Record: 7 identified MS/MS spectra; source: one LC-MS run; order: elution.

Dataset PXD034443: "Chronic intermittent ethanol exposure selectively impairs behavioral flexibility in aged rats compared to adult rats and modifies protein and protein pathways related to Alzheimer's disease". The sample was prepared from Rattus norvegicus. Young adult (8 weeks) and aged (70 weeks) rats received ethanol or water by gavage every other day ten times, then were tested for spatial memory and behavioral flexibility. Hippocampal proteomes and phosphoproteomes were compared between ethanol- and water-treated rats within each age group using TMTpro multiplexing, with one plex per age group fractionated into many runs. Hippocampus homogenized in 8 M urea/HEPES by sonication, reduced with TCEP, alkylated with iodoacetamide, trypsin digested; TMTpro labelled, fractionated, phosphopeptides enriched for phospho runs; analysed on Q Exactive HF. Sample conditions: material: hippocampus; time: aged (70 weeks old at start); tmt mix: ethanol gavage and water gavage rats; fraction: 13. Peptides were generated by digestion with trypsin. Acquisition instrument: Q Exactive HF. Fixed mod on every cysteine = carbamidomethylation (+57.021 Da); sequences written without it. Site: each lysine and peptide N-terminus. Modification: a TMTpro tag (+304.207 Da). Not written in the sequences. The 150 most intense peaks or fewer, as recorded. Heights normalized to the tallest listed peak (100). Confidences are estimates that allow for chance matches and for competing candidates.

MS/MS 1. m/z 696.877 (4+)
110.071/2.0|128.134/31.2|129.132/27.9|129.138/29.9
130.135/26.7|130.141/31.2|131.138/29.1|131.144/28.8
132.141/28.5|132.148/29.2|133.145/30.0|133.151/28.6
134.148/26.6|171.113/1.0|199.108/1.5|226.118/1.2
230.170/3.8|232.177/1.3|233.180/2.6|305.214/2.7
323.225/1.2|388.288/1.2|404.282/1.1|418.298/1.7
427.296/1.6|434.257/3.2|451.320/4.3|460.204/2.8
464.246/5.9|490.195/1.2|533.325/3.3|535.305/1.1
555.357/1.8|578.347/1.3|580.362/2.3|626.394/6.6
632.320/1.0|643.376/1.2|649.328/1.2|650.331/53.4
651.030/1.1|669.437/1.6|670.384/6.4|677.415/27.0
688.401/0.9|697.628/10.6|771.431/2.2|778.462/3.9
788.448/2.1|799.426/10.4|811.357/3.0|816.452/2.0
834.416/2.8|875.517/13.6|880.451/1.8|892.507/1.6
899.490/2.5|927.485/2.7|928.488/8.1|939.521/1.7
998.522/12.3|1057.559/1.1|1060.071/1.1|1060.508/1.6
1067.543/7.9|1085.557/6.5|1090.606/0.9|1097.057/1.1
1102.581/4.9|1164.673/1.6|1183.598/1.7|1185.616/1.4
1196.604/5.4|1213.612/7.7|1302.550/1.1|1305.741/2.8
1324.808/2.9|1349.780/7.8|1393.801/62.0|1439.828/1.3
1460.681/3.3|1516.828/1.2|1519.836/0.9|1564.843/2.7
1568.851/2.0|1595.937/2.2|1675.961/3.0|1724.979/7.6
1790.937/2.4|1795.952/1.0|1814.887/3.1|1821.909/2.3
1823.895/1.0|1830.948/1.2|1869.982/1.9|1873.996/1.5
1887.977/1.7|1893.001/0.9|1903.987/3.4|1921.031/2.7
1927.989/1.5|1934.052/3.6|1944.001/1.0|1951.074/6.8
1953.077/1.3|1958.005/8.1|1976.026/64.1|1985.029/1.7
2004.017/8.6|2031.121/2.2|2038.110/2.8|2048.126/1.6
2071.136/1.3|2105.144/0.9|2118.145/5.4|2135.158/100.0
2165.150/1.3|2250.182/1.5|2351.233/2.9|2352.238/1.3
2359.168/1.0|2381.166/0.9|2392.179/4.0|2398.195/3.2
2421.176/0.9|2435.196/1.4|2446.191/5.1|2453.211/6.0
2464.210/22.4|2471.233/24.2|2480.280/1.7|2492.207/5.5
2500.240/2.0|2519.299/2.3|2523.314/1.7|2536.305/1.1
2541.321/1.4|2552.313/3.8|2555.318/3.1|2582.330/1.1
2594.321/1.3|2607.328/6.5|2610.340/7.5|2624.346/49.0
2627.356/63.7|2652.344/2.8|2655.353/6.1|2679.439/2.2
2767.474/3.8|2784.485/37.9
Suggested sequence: ETDPSPEERDKKPQES (confident, 99%)
Chemical formula: C100[13C]21H197N25[15N]6O42 | Matched intensity: 49% | Bonds covered: 12 of 15 | Taxon: Rattus norvegicus
Annotation: y4+ at 460.204, y5+ at 892.507, y6+ at 1324.808, y7+ at 1439.828, y8+ at 1595.937, y9+ at 1724.979, y11+ at 1951.074, y11+++ at 651.030, y12+ at 2038.110, y13+ at 2135.158, y14+ at 2250.182, y15+ at 2351.233, b1+ at 434.257, b2+ at 535.305, b3+ at 650.331, b5+ at 834.416, b7+ at 1060.508, b10+ at 1460.681, b15+ at 2679.439, y11-NH3+ at 1934.052, y13-NH3+ at 2118.145, b3-H2O+ at 632.320, p+ at 2784.485, cleaved tag at 305.214, reporter ion at 128.134, reporter ion at 129.132, reporter ion at 129.138, reporter ion at 130.135, reporter ion at 130.141, reporter ion at 131.138, reporter ion at 131.144, reporter ion at 132.141, reporter ion at 132.148, reporter ion at 133.145, reporter ion at 133.151, reporter ion at 134.148, y15+ M+1 at 2352.238

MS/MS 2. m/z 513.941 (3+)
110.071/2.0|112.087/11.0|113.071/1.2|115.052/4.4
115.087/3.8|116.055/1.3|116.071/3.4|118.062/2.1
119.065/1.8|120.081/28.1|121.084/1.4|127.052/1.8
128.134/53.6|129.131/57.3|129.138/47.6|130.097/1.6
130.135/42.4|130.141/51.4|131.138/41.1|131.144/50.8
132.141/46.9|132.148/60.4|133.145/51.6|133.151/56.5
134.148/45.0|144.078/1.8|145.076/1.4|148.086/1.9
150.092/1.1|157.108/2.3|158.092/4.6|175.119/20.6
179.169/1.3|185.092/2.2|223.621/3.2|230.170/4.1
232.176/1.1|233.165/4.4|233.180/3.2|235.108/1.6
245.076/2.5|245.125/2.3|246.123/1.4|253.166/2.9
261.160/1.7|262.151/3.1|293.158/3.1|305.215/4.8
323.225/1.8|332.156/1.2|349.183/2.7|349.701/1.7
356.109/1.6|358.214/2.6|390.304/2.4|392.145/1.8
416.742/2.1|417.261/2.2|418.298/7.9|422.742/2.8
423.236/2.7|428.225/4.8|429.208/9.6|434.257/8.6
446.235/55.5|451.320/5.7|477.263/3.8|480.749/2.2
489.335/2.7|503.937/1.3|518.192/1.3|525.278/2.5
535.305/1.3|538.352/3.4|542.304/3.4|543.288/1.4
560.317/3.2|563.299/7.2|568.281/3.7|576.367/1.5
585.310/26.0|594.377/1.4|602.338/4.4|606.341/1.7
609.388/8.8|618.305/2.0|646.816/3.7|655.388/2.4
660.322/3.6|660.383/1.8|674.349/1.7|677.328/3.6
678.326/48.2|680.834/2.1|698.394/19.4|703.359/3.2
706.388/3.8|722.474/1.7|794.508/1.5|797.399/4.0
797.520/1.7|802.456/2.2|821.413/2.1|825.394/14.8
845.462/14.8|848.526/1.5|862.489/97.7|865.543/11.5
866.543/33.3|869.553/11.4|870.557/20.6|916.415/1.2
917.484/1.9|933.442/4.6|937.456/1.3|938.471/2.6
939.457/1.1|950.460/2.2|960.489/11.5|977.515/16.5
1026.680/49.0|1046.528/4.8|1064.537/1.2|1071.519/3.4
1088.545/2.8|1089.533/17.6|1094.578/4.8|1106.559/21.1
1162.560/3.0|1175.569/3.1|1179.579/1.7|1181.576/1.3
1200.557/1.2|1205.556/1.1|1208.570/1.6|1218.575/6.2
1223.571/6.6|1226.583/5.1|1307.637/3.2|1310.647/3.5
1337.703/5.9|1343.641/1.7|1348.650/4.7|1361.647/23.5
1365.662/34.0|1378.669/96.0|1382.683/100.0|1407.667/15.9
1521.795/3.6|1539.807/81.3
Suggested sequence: EEDFIRPSSR (confident, 99%)
Chemical formula: C60[13C]7H107N17[15N]2O22 | Matched intensity: 66% | Bonds covered: 9 of 9 | Taxon: Rattus norvegicus
Annotation: y1+ at 175.119, y2+ at 262.151, y3+ at 349.183, y4+ at 446.235, y4++ at 223.621, y5+ at 602.338, y6++ at 358.214, y7+ at 862.489, y8+ at 977.515, y9+ at 1106.559, b1+ at 434.257, b2+ at 563.299, b3+ at 678.326, b4+ at 825.394, b5+ at 938.471, b6+ at 1094.578, y1-H2O+ at 157.108, y1-NH3+ at 158.092, y2-NH3+ at 245.125, y3-NH3+ at 332.156, y4-H2O+ at 428.225, y4-NH3+ at 429.208, y5-NH3+ at 585.310, y5-NH3++ at 293.158, y6-NH3+ at 698.394, y6-NH3++ at 349.701, y7-NH3+ at 845.462, y7-H2O++ at 422.742, y7-NH3++ at 423.236, y8-NH3+ at 960.489, y8-NH3++ at 480.749, y9-H2O+ at 1088.545, y9-NH3+ at 1089.533, b3-H2O+ at 660.322, b9-H2O++ at 674.349, a2+ at 535.305, a4+ at 797.399, p+ at 1539.807, internal-PS at 185.092, internal-FI-CO at 233.165, internal-ED at 245.076, internal-FI at 261.160, internal-EDF at 392.145, internal-FIR at 417.261, imm(R-NH3) at 112.087, imm(F) at 120.081, cleaved tag at 305.215, reporter ion at 128.134, reporter ion at 129.131, reporter ion at 129.138, reporter ion at 130.135, reporter ion at 130.141, reporter ion at 131.138, reporter ion at 131.144, reporter ion at 132.141, reporter ion at 132.148, reporter ion at 133.145, reporter ion at 133.151, reporter ion at 134.148, imm(F) M+1 at 121.084

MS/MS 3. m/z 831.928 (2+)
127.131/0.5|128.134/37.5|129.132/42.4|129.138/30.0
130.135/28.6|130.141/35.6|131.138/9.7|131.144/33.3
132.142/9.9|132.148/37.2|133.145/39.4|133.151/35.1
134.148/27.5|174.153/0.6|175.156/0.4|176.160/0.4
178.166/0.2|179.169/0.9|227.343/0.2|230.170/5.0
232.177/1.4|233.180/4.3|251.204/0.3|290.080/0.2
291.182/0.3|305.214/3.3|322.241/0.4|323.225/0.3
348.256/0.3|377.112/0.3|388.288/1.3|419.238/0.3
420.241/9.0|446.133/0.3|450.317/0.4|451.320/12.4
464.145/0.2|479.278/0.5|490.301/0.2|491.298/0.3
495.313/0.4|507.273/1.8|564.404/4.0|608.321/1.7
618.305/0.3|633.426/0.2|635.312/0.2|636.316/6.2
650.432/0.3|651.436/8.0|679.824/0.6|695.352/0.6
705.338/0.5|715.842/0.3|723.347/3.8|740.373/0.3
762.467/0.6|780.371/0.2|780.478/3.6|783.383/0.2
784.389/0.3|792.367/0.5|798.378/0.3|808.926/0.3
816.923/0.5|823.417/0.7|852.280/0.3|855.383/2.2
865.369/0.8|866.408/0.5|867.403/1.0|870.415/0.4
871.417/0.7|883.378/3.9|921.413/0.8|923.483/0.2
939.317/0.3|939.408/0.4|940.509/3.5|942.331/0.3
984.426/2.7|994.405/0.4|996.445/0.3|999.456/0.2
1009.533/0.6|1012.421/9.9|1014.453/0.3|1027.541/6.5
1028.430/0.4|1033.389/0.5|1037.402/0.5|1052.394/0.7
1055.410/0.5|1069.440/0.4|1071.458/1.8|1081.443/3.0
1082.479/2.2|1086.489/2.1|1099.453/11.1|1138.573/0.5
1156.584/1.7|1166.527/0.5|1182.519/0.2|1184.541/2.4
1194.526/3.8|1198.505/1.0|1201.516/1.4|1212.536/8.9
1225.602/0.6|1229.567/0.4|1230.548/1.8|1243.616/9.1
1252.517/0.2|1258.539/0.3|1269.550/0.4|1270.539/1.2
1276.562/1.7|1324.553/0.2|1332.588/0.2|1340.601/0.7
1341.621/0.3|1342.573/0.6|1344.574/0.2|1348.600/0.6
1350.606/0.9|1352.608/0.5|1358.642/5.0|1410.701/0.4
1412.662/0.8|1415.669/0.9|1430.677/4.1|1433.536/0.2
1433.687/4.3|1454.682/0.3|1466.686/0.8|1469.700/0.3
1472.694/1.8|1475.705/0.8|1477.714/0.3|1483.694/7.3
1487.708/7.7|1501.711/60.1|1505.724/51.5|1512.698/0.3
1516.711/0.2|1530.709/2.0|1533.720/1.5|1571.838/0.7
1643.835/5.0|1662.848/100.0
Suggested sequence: DSESCESLK (confident, 99%)
Chemical formula: C56[13C]14H117N13[15N]4O26S | Matched intensity: 75% | Bonds covered: 8 of 8 | Taxon: Rattus norvegicus
Annotation: y1+ at 451.320, y2+ at 564.404, y3+ at 651.436, y4+ at 780.478, y5+ at 940.509, y6+ at 1027.541, y7+ at 1156.584, y8+ at 1243.616, b1+ at 420.241, b2+ at 507.273, b3+ at 636.316, b4+ at 723.347, b5+ at 883.378, b6+ at 1012.421, b7+ at 1099.453, b8+ at 1212.536, y3-H2O+ at 633.426, y4-H2O+ at 762.467, y5-NH3+ at 923.483, y6-H2O+ at 1009.533, y7-H2O+ at 1138.573, y8-H2O+ at 1225.602, b3-H2O+ at 618.305, b4-H2O+ at 705.338, b5-H2O+ at 865.369, b6-H2O+ at 994.405, b7-H2O+ at 1081.443, b8-H2O+ at 1194.526, a2+ at 479.278, a3+ at 608.321, a4+ at 695.352, a5+ at 855.383, a6+ at 984.426, a7+ at 1071.458, a8+ at 1184.541, p-NH3++ at 823.417, p+ at 1662.848, internal-ESC at 377.112, internal-SESC at 464.145, cleaved tag at 305.214, reporter ion at 127.131, reporter ion at 128.134, reporter ion at 129.132, reporter ion at 129.138, reporter ion at 130.135, reporter ion at 130.141, reporter ion at 131.138, reporter ion at 131.144, reporter ion at 132.142, reporter ion at 132.148, reporter ion at 133.145, reporter ion at 133.151, reporter ion at 134.148

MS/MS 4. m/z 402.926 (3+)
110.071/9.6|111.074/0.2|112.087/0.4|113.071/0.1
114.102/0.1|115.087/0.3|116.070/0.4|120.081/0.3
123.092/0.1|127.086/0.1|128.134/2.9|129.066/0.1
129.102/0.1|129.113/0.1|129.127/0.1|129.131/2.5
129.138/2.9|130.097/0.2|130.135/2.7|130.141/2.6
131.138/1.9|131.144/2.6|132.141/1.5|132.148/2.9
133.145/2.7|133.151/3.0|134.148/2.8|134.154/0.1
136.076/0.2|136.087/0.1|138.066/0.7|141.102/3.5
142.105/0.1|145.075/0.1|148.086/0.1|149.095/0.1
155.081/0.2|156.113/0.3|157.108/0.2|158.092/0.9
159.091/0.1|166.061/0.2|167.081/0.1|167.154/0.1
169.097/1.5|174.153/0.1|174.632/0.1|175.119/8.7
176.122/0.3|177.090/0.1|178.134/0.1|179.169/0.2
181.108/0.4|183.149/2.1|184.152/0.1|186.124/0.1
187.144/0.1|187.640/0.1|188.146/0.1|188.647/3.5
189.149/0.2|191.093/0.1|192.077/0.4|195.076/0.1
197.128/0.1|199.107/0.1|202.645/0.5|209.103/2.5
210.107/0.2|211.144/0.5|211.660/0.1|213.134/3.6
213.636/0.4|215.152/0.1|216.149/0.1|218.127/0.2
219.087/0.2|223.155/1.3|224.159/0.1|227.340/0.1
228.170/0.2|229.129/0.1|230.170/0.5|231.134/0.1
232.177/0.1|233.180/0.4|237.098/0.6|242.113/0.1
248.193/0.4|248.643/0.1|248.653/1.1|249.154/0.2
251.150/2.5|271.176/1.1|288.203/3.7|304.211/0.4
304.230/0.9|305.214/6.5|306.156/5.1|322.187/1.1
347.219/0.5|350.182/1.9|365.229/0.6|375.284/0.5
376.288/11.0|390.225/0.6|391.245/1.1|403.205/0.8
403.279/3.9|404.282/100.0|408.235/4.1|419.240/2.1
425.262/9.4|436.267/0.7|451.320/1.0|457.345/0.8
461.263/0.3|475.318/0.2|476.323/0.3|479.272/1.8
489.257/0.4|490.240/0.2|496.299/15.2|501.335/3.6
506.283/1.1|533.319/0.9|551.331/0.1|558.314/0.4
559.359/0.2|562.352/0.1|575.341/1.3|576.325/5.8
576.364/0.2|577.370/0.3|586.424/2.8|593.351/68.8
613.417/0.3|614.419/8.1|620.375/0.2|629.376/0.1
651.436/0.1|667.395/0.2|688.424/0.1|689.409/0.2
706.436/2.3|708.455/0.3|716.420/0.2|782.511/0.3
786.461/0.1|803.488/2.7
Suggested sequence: VPLPAHLR (confident, 99%)
Chemical formula: C50[13C]7H96N14[15N]2O12 | Matched intensity: 63% | Bonds covered: 7 of 7
Annotation: y1+ at 175.119, y2+ at 288.203, y3+ at 425.262, y3++ at 213.134, y4+ at 496.299, y4++ at 248.653, y5+ at 593.351, y6+ at 706.436, y7+ at 803.488, b2+ at 501.335, b3+ at 614.419, b5+ at 782.511, y1-H2O+ at 157.108, y1-NH3+ at 158.092, y2-NH3+ at 271.176, y3-NH3+ at 408.235, y4-NH3+ at 479.272, y5-NH3+ at 576.325, y6-NH3+ at 689.409, y7-NH3+ at 786.461, a1+ at 376.288, a3+ at 586.424, internal-PA-CO at 141.102, internal-PA at 169.097, internal-AH-CO at 181.108, internal-PL-CO at 183.149, internal-AH at 209.103, internal-PL at 211.144, internal-HL-CO at 223.155, internal-HL at 251.150, internal-PAH at 306.156, internal-AHL at 322.187, internal-LPAH at 419.240, internal-PLPAHL at 629.376, imm(H) at 110.071, imm(R-NH3) at 112.087, imm(R) at 129.113, cleaved tag at 305.214, reporter ion at 128.134, reporter ion at 129.127, reporter ion at 129.131, reporter ion at 129.138, reporter ion at 130.135, reporter ion at 130.141, reporter ion at 131.138, reporter ion at 131.144, reporter ion at 132.141, reporter ion at 132.148, reporter ion at 133.145, reporter ion at 133.151, reporter ion at 134.148, reporter ion at 134.154, imm(H) M+1 at 111.074, internal-PA-CO M+1 at 142.105, y1+ M+1 at 176.122, internal-PL-CO M+1 at 184.152, internal-AH M+1 at 210.107, y3++ M+1 at 213.636, internal-HL-CO M+1 at 224.159, y4++ M+1 at 249.154

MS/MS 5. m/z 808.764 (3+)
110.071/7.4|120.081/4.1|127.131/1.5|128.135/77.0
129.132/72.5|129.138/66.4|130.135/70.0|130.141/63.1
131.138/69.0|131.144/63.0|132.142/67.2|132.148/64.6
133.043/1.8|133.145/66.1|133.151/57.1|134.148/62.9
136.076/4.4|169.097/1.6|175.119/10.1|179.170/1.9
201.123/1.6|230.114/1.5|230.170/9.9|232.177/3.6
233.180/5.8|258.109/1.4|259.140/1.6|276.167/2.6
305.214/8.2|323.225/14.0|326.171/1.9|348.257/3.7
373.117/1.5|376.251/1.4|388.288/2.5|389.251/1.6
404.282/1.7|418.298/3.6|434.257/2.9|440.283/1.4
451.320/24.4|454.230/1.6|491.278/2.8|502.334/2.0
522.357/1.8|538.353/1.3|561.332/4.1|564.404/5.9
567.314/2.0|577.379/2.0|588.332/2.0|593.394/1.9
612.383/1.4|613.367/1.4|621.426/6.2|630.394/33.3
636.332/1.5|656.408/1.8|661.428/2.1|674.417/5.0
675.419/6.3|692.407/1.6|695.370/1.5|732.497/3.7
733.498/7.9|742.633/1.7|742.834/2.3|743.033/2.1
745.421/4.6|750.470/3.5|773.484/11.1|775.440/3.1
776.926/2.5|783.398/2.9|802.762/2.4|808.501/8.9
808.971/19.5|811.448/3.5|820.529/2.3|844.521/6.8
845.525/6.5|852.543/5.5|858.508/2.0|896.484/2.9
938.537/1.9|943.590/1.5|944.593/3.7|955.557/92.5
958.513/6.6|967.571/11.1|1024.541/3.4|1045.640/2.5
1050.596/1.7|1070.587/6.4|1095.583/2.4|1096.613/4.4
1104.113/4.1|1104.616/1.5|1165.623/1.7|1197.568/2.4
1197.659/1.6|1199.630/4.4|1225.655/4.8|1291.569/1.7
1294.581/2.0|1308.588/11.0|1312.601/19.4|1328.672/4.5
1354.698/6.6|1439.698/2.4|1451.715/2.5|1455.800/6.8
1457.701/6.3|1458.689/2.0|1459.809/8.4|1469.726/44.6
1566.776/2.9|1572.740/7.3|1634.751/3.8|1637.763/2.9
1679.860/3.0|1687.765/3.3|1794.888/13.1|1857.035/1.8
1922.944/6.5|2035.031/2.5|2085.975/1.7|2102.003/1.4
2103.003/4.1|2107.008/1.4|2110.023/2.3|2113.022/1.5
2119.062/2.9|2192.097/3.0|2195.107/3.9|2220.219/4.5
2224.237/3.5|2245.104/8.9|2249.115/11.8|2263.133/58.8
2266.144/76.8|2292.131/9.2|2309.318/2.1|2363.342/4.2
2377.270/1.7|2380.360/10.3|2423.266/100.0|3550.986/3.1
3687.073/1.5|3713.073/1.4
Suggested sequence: KDDEEEDPLDQLITR (confident, 99%)
Chemical formula: C91[13C]14H172N22[15N]4O38 | Matched intensity: 63% | Bonds covered: 14 of 14 | Taxon: Rattus norvegicus
Annotation: y1+ at 175.119, y2+ at 276.167, y3+ at 389.251, y4+ at 502.334, y5+ at 630.394, y6+ at 745.421, y7+ at 858.508, y8+ at 955.557, y9+ at 1070.587, y10+ at 1199.630, y11+ at 1328.672, y12+ at 1457.701, y13+ at 1572.740, y14+ at 1687.765, b2+ at 852.543, b3+ at 967.571, b4+ at 1096.613, b5+ at 1225.655, b6+ at 1354.698, b7+ at 1469.726, b8+ at 1566.776, b9+ at 1679.860, b10+ at 1794.888, b11+ at 1922.944, y2-NH3+ at 259.140, y5-H2O+ at 612.383, y5-NH3+ at 613.367, y8-NH3+ at 938.537, y12-H2O+ at 1439.698, b7-H2O+ at 1451.715, a5+ at 1197.659, p-H2O+++ at 802.762, internal-DPL at 326.171, internal-PLDQ at 454.230, internal-PLDQL at 567.314, cleaved tag at 305.214, reporter ion at 127.131, reporter ion at 128.135, reporter ion at 129.132, reporter ion at 129.138, reporter ion at 130.135, reporter ion at 130.141, reporter ion at 131.138, reporter ion at 131.144, reporter ion at 132.142, reporter ion at 132.148, reporter ion at 133.145, reporter ion at 133.151, reporter ion at 134.148

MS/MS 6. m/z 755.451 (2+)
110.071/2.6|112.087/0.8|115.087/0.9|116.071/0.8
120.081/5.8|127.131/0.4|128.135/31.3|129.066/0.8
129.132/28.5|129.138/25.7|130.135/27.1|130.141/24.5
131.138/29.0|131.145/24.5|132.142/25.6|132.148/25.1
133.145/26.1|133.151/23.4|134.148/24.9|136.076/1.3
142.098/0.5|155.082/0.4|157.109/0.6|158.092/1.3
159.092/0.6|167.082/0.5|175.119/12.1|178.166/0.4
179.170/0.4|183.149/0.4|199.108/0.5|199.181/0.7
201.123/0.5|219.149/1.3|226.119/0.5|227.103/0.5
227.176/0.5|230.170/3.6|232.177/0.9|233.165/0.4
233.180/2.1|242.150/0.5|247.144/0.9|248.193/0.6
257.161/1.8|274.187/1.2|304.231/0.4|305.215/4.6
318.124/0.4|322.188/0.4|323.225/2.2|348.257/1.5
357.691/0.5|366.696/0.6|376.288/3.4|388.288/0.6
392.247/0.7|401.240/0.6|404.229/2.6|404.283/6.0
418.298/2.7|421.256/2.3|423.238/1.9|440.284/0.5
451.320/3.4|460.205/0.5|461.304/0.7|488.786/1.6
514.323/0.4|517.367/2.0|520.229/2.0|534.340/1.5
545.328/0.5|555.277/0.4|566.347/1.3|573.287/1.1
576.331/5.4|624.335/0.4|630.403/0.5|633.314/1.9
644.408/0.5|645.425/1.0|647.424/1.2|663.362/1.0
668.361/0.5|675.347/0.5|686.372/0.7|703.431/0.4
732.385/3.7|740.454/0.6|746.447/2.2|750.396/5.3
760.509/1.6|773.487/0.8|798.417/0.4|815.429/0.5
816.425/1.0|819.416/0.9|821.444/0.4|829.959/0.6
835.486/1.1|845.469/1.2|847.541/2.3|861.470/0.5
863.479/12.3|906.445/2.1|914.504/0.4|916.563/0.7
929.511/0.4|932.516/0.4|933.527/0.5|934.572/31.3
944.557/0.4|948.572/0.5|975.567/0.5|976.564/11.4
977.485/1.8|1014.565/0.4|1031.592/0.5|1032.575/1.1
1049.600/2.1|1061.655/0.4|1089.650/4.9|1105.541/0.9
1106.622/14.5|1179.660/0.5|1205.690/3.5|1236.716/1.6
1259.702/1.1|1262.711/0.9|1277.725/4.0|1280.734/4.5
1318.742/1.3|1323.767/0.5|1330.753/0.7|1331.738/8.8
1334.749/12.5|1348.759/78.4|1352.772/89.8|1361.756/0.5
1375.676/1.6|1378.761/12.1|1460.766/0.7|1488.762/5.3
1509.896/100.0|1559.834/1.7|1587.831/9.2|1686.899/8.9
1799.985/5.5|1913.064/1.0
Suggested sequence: VGDSSLLIFVR (confident, 99%)
Chemical formula: C63[13C]7H117N15[15N]2O19 | Matched intensity: 64% | Bonds covered: 10 of 10
Annotation: y1+ at 175.119, y2+ at 274.187, y3+ at 421.256, y4+ at 534.340, y5+ at 647.424, y6+ at 760.509, y7+ at 847.541, y8+ at 934.572, y9+ at 1049.600, y10+ at 1106.622, b1+ at 404.283, b2+ at 461.304, b3+ at 576.331, b4+ at 663.362, b5+ at 750.396, b6+ at 863.479, b7+ at 976.564, b8+ at 1089.650, b9+ at 1236.716, y1-H2O+ at 157.109, y1-NH3+ at 158.092, y2-NH3+ at 257.161, y3-NH3+ at 404.229, y5-NH3+ at 630.403, y8-H2O+ at 916.563, y9-H2O+ at 1031.592, y9-NH3+ at 1032.575, b5-H2O+ at 732.385, b6-H2O+ at 845.469, a1+ at 376.288, a6+ at 835.486, a7+ at 948.572, a8+ at 1061.655, p-H2O++ at 746.447, p+ at 1509.896, internal-SSLL at 401.240, imm(R-NH3) at 112.087, imm(F) at 120.081, cleaved tag at 305.215, reporter ion at 127.131, reporter ion at 128.135, reporter ion at 129.132, reporter ion at 129.138, reporter ion at 130.135, reporter ion at 130.141, reporter ion at 131.138, reporter ion at 131.145, reporter ion at 132.142, reporter ion at 132.148, reporter ion at 133.145, reporter ion at 133.151, reporter ion at 134.148

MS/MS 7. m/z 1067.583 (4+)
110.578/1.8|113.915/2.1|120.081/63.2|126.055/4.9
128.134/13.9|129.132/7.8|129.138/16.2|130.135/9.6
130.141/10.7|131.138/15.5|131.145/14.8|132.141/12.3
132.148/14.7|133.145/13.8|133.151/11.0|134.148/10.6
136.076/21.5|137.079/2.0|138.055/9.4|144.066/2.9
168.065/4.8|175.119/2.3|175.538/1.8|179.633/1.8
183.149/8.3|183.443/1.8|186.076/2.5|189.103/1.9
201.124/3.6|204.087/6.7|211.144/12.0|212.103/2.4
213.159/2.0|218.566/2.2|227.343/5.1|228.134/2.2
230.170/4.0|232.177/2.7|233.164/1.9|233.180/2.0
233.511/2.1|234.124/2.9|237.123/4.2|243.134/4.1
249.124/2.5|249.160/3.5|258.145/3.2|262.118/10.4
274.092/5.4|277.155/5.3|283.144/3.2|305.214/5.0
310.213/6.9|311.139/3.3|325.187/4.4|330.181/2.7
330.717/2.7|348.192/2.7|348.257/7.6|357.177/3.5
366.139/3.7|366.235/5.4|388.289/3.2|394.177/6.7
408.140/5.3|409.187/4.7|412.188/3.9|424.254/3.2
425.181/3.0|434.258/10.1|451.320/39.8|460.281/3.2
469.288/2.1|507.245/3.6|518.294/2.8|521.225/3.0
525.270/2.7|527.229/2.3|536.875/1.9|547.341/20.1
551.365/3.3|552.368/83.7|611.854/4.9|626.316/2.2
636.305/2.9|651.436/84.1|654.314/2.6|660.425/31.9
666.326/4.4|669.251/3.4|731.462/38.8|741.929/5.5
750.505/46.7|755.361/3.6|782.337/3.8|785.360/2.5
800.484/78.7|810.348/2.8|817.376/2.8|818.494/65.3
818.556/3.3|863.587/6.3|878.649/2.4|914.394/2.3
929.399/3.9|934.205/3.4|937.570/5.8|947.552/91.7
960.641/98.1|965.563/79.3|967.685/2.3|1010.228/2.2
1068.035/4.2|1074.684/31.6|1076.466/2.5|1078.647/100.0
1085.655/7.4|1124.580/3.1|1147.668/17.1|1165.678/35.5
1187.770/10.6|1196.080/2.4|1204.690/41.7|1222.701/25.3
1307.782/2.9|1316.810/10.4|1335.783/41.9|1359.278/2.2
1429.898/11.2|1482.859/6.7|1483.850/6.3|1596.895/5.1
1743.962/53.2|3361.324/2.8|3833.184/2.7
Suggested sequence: EILASFISGLFNFYEDLYFTYLEINPLVVTK (confident, 99%)
Chemical formula: C194[13C]14H310N36[15N]4O55 | Matched intensity: 89% | Bonds covered: 23 of 30 | Taxon: Rattus norvegicus
Annotation: y1+ at 451.320, y2+ at 552.368, y3+ at 651.436, y4+ at 750.505, y5+ at 863.587, y6+ at 960.641, y7+ at 1074.684, y8+ at 1187.770, y9+ at 1316.810, y10+ at 1429.898, b1+ at 434.258, b2+ at 547.341, b3+ at 660.425, b4+ at 731.462, b5+ at 818.494, b6+ at 965.563, b7+ at 1078.647, b8+ at 1165.678, b9+ at 1222.701, b10+ at 1335.783, b11+ at 1482.859, b12+ at 1596.895, b13+ at 1743.962, b5-H2O+ at 800.484, b6-H2O+ at 947.552, b8-H2O+ at 1147.668, b9-H2O+ at 1204.690, a6+ at 937.570, a10+ at 1307.782, internal-PL-CO at 183.149, internal-IS at 201.124, internal-PL at 211.144, internal-NP at 212.103, internal-LV at 213.159, internal-IN at 228.134, internal-FN-CO at 234.124, internal-LE at 243.134, internal-FT at 249.124, internal-LY-CO at 249.160, internal-ISG at 258.145, internal-FN at 262.118, internal-LY at 277.155, internal-FY-CO at 283.144, internal-PLV at 310.213, internal-FY at 311.139, internal-INP at 325.187, internal-SFI-H2O at 330.181, internal-SFI at 348.192, internal-EIN at 357.177, internal-YFT-H2O at 394.177, internal-YED at 408.140, internal-FNF at 409.187, internal-YFT at 412.188, internal-NPLV at 424.254, internal-NFY at 425.181, internal-TYLE at 507.245, internal-YEDL at 521.225, internal-LYFT at 525.270, imm(F) at 120.081, imm(Y) at 136.076, cleaved tag at 305.214, reporter ion at 128.134, reporter ion at 129.132, reporter ion at 129.138, reporter ion at 130.135, reporter ion at 130.141, reporter ion at 131.138, reporter ion at 131.145, reporter ion at 132.141, reporter ion at 132.148, reporter ion at 133.145, reporter ion at 133.151, reporter ion at 134.148, imm(Y) M+1 at 137.079, b11+ M+1 at 1483.850